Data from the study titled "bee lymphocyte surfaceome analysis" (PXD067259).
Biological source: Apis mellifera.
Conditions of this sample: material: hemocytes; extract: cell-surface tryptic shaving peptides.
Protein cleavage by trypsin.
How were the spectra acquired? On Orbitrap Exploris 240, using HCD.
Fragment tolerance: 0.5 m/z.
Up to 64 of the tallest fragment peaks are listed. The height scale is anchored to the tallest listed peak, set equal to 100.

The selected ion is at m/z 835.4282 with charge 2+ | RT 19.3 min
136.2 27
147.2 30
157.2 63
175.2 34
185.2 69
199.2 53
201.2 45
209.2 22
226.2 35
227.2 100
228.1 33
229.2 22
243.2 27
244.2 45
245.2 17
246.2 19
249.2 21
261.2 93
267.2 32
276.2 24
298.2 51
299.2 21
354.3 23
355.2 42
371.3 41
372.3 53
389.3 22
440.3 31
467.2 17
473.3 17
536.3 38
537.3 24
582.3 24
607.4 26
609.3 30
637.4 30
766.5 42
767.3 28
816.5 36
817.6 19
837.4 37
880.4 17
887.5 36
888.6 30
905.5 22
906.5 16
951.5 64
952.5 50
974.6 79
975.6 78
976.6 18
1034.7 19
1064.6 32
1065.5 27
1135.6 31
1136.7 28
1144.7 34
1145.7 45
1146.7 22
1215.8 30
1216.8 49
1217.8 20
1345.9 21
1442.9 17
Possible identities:
  VEPEAGLSASQQNLAR, 90%
Mods: none
Monoisotopic mass: 1668.8431 Da
Mass error: -0.8 ppm
Intensity explained: 21%
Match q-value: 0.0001
Protein: Spectrin alpha chain isoform X1 (551291, A0A7M7IGA1)
Taxon: Apis mellifera
Observed mass: 1668.842 Da
Order taken from the database: V1-E4, G6-L7, S10-Q12, N13-L14
Labelled peaks: 157.2: y1-H2O+ | 175.2: y1+ | 201.2: a2+ | 246.2: y2+ | 298.2: a3+ | 473.3: y4+ | 816.5: y7+ | 817.6: y7+ isotope | 887.5: y8+ | 974.6: y9+ | 1144.7: y11+ | 1215.8: y12+